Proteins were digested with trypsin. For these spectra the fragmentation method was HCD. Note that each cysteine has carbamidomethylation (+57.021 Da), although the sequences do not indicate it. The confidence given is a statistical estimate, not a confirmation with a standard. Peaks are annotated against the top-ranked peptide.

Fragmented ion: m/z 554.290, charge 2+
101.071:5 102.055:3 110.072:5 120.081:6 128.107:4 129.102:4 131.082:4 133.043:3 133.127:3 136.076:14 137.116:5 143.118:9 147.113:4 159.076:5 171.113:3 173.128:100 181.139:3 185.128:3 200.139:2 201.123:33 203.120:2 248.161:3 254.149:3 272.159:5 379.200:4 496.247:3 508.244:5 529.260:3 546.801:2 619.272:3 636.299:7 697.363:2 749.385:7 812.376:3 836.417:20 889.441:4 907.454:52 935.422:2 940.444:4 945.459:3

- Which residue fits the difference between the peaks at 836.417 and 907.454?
  A difference of 71.037 is observed; it matches alanine (A), residue mass 71.037.

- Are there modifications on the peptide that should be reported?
  The answer is no.

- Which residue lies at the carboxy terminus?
  Lysine (K)

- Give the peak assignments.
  {"147.113": "y1+", "248.161": "y2+", "379.200": "y3+", "508.244": "y4+", "636.299": "y5+", "749.385": "y6+", "836.417": "y7+", "907.454": "y8+", "201.123": "b2+", "272.159": "b3+", "129.102": "y1-H2O+", "619.272": "y5-NH3+", "889.441": "y8-H2O+", "254.149": "b3-H2O+", "173.128": "a2+", "131.082": "int(AS-CO)", "159.076": "int(AS)", "185.128": "int(IA)", "101.071": "immonium Q", "102.055": "immonium E"}

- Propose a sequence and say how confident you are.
  SIASLQEMTK (prob. 99%)

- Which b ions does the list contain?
  b2 and b3.